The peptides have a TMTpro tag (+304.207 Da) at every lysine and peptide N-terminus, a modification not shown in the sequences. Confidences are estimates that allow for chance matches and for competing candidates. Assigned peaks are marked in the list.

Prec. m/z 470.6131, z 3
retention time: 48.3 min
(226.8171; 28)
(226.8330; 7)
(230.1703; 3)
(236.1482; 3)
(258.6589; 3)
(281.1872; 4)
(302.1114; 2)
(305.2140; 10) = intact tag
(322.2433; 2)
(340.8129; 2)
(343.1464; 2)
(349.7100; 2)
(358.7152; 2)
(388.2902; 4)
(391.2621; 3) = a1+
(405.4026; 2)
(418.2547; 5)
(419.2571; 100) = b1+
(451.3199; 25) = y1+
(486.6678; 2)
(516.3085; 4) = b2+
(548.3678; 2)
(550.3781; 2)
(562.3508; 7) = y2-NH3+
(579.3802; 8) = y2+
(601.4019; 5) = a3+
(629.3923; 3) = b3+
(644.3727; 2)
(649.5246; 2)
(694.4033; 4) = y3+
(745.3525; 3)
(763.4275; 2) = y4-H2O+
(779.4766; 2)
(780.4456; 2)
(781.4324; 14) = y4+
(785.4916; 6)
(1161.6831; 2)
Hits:
1. NPLSDQK: confident, 99%
Modified residues: only the fixed ones
Elemental formula: C49[13C]14H106N12[15N]4O19
Mass error: +0.2 ppm
Intensity explained: 65%
Protein's organism: Bdellovibrio bacteriovorus

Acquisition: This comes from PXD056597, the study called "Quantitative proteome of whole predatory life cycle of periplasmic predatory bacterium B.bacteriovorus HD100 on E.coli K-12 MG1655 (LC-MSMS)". The biological source of the sample is Bdellovibrio bacteriovorus HD100. The sample: strain: HD100 and K-12 MG1655; material: cell pellet; genotype: wild type; medium: Ca/HEPES buffer. Proteins were digested with trypsin. Acquisition was done on Orbitrap Fusion Lumos.